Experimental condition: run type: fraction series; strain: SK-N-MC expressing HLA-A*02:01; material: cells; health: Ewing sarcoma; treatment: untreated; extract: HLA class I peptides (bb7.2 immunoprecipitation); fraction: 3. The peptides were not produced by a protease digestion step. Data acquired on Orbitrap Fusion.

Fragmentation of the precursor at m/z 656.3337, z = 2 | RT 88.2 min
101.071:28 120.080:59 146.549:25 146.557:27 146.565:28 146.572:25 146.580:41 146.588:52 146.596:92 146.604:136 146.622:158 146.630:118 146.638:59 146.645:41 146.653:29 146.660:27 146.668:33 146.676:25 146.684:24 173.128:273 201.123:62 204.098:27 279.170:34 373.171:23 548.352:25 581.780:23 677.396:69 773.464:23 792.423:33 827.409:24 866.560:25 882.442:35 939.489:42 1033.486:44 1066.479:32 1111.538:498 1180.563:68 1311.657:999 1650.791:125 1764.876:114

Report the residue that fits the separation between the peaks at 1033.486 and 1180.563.
The spacing comes out at 147.077. That corresponds to phenylalanine (F), residue mass 147.068.

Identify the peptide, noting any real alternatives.
TVGDFDERIFL
Match confidence: 99%

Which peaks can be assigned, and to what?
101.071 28 unassigned
120.080 59 F immonium
146.549 25 unassigned
146.557 27 unassigned
146.565 28 unassigned
146.572 25 unassigned
146.580 41 unassigned
146.588 52 unassigned
146.596 92 unassigned
146.604 136 unassigned
146.622 158 unassigned
146.630 118 unassigned
146.638 59 unassigned
146.645 41 unassigned
146.653 29 unassigned
146.660 27 unassigned
146.668 33 unassigned
146.676 25 unassigned
146.684 24 unassigned
173.128 273 a2
201.123 62 b2
204.098 27 unassigned
279.170 34 y2
373.171 23 b4
548.352 25 y4
581.780 23 b10-H2O 2+
677.396 69 y5
773.464 23 unassigned
792.423 33 y6
827.409 24 unassigned
866.560 25 unassigned
882.442 35 unassigned
939.489 42 y7
1033.486 44 b9
1066.479 32 unassigned
1111.538 498 y9
1180.563 68 b10
1311.657 999 p
1650.791 125 unassigned
1764.876 114 unassigned

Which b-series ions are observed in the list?
b2, b4, b9 and b10.

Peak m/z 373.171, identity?
Ion: b4. m/z: 373.171. Corresponds to the first 4 residues (TVGD), charge 1+.

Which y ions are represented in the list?
y2, y4, y5, y6, y7 and y9.